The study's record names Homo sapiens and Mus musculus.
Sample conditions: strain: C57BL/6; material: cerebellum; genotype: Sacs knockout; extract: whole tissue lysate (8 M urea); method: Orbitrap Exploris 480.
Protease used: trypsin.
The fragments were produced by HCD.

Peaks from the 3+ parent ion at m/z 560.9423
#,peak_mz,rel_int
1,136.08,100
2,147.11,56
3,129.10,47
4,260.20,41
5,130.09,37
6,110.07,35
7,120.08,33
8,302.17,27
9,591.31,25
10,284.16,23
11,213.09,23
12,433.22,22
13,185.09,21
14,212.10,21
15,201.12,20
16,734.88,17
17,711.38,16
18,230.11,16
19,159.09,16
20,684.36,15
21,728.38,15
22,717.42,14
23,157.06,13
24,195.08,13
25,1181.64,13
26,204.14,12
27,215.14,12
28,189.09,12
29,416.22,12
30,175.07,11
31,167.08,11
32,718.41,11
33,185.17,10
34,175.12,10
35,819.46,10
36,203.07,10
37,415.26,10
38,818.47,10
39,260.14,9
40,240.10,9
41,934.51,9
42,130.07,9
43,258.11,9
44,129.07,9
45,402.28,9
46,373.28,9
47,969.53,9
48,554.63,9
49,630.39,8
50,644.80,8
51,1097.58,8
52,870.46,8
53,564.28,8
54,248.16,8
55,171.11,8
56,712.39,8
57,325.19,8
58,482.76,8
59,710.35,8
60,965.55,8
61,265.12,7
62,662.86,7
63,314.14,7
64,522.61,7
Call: DPTWSETGDRYLLK (90%)
Mods: none
Theoretical neutral mass: 1679.8155 Da
Error: -6.2 ppm
Bond coverage: 7 of 13
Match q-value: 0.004
Observed mass: 1679.805 Da
Residues the ladder does not order: D1-P2, S5-E6, T7-Y11
Ion assignments:
- 129.10: y1-18
- 130.09: y1-17
- 136.08: immonium Y
- 147.11: y1
- 159.09: immonium W
- 185.09: a2
- 195.08: b2-18
- 213.09: b2
- 260.20: y2
- 314.14: b3
- 373.28: y3
- 591.31: y10^2
- 684.36: y11^2
- 734.88: y12^2
- 965.55: y8
- 1181.64: y10
Probable co-eluting peptide: QEPNLQVDHMNLLK/3 at m/z 560.29, with b2 258.11, b6 710.35, y7 870.46, y8 969.53, y9 1097.58